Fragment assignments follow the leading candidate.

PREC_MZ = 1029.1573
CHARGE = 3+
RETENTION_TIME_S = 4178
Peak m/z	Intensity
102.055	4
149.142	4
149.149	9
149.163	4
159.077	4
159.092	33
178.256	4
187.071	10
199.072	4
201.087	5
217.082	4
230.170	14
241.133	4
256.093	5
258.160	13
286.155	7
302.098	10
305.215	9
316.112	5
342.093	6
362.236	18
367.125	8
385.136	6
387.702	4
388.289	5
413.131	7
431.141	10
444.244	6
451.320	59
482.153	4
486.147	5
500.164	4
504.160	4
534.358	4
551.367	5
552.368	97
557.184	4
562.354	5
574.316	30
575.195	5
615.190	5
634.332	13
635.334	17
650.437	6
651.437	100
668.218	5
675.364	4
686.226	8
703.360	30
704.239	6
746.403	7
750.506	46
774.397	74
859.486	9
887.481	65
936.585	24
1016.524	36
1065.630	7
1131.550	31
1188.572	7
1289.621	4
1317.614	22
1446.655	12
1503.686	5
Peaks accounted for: imm. E at 102.055, internal-GE-28 at 159.077, imm. W at 159.092, internal-GE at 187.071, internal-SE-18 at 199.072, internal-EA at 201.087, internal-SE at 217.082, internal-WV-28 at 258.160, internal-WV at 286.155, internal-EDG at 302.098, intact tag at 305.215, internal-DEA at 316.112, b1 at 362.236, internal-EDGE at 431.141, y1 at 451.320, y2-18 at 534.358, y2 at 552.368, b3 at 574.316, y3 at 651.437, a4 at 675.364, b4 at 703.360, a5 at 746.403, y4 at 750.506, b5 at 774.397, a6 at 859.486, b6 at 887.481, y5 at 936.585, b7 at 1016.524, y6 at 1065.630, b8 at 1131.550, b9 at 1188.572, a10 at 1289.621, b10 at 1317.614, b11 at 1446.655, b12 at 1503.686
Rank 1: [TMTpro]-GPDEAIEDGEEGSEDDAEWVVTK[TMTpro]
Assignment confidence: 99%
Molecular formula: C119[13C]14H203N27[15N]4O52
Monoisotopic mass: 3084.4544 Da
Intensity explained: 82%
Bonds covered: 17 of 22
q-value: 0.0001
Protein match: EH domain-containing protein 2 (Ehd2, Q8BH64)
Position in protein: 426-448
Protein's organism: Mus musculus
Measured neutral mass: 3084.450 Da

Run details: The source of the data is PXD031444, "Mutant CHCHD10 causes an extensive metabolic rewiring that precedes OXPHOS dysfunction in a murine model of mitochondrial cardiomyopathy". In terms of species, the sample is from Mus musculus. Peptides were produced with trypsin as the protease. Tandem mass spectra were obtained on Orbitrap Fusion Lumos by means of HCD fragmentation.